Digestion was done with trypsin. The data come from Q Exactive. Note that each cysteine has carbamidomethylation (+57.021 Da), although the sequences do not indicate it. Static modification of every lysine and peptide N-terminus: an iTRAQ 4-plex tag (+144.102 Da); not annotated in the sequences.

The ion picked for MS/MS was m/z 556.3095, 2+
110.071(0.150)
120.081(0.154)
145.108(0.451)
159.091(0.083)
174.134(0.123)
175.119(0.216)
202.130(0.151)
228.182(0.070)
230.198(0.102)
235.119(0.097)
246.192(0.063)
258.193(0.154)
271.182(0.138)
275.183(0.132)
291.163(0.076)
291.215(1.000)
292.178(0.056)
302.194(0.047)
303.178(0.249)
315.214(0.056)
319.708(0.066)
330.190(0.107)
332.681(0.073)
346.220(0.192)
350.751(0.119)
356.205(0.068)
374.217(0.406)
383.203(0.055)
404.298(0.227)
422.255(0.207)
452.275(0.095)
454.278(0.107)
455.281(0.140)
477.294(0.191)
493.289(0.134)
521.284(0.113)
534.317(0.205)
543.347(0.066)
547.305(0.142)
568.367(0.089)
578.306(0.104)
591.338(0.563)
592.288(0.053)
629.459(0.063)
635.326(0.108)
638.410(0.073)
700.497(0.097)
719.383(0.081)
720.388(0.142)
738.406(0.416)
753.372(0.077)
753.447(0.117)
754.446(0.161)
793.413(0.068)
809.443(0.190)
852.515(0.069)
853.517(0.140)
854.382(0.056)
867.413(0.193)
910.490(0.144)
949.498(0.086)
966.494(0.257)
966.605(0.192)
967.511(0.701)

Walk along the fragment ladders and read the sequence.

Precursor m/z 556.3095, charge 2+, neutral mass 1110.604 Da.

y ions, from the C-terminus, starting at water plus a proton (19.018):
y1 291.215: +272.197 = K(+144.10)
y2 477.294: +186.079 = W
y3 534.317: +57.023 = G
y4 591.338: +57.021 = G
y5 738.406: +147.068 = F
y6 809.443: +71.037 = A
y7 910.490: +101.047 = T
MH+ exceeds the last y ion by 201.12, corresponding to G with the terminal +144.10

b series | from N-terminus | start H+ (1.007):
b1 202.130: +201.123 = G with the terminal +144.10
b2 303.178: +101.048 = T
b3 374.217: +71.039 = A
b4 521.284: +147.067 = F
b5 578.306: +57.022 = G
b6 635.326: +57.020 = G
Final b -> MH+ less water: 458.28 = a gap consistent with K(+144.10) + W

Peptide match GTAFGGWK; calc. mass 1110.607 Da.

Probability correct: 0.99
Identified fragments: imm(F) = 120.081, intact tag = 145.108, imm(W) = 159.091, a1 = 174.134, b1 = 202.130, a2 = 275.183, y1 = 291.215, b2 = 303.178, a3 = 346.220, b3-18 = 356.205, b3 = 374.217, y2 = 477.294, a4 = 493.289, b4 = 521.284, y3 = 534.317, precursor-18^2 = 547.305, b5 = 578.306, y4 = 591.338, b6 = 635.326, y5 = 738.406, y6 = 809.443, y7 = 910.490